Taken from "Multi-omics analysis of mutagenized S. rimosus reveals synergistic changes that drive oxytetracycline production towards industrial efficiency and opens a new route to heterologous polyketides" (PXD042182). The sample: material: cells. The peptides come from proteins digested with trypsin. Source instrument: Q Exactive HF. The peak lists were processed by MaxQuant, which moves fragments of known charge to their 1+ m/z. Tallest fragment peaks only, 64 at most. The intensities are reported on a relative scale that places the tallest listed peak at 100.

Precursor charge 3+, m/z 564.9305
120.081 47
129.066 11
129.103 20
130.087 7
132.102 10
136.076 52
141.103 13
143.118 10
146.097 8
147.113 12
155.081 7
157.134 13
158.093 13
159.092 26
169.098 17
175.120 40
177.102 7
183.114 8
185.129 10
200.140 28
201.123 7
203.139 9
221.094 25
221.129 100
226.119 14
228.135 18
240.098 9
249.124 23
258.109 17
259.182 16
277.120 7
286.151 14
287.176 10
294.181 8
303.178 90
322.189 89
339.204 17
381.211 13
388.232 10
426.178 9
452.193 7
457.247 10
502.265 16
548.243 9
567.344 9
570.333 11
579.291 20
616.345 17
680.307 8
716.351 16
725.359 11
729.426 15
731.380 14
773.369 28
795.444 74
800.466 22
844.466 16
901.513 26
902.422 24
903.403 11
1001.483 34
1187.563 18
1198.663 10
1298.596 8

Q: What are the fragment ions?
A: {"y1 +R": 175.120, "y2 +F": 322.189, "y5 +AAD": 579.291, "y6 +H": 716.351, "y7 +G": 773.369, "y8 +E": 902.422, "y9 +V": 1001.483, "y10 +W": 1187.563, "b2 +TF": 249.124, "y1-17": 158.093, "y11-17": 1298.596, "a2": 221.129, "internal AAD": 258.109, "Imm-F": 120.081, "Imm-W": 159.092}

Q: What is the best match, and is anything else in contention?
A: TFEQWVEGHAADFR, 99%

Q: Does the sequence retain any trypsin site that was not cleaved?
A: No missed sites.

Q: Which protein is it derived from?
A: NAD(P)H azoreductase (azoB3, A0ABY3Z1D2), residues 271 to 284.

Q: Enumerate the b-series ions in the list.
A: b2.